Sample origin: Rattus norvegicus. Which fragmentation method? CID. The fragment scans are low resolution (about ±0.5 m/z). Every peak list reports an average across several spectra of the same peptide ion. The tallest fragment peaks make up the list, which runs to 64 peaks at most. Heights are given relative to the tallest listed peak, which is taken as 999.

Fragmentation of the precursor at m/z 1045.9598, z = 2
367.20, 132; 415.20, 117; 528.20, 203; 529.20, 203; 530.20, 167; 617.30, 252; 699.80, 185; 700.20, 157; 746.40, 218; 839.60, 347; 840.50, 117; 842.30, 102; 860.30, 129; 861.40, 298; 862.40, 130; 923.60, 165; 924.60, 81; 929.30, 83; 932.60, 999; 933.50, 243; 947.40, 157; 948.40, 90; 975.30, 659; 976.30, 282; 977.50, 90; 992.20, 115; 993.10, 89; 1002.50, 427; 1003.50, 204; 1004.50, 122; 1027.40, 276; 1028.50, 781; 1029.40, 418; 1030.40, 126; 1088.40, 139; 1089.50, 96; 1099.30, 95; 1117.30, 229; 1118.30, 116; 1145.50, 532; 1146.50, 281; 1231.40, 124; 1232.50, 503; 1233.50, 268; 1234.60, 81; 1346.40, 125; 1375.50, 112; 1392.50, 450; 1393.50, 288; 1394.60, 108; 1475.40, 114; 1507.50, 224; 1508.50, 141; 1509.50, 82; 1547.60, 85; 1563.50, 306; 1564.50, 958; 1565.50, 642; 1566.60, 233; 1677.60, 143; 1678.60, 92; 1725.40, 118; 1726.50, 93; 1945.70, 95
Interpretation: LDWLGNC[Carbamidomethyl]SGLNDESYGYK (99%)
Modifications: carbamidomethylation on C7
Molecular formula: C91H131N23O32S
Calculated monoisotopic mass: 2089.9051 Da
Explained intensity: 36%
Backbone bonds with an ion: 11 of 17
From protein: Sodium/potassium-transporting ATPase subunit beta-1 (Atp1b1, P07340)
Protein's organism: Rattus norvegicus
Residues the ladder does not order: L1-W3, G5-N6, S14-Y15, G16-K18
Identified fragments: 367.20 y3, 617.30 y5, 746.40 y6, 861.40 y7, 975.30 y8, 1088.40 y9, 1145.50 y10, 1232.50 y11, 1392.50 y12, 1563.50 y14, 415.20 b3, 528.20 b4, 1375.50 y12-NH3, 842.30 b7-NH3, 929.30 b8-NH3, 862.40 y7 13C, 976.30 y8 13C, 1089.50 y9 13C, 1146.50 y10 13C, 1233.50 y11 13C, 1393.50 y12 13C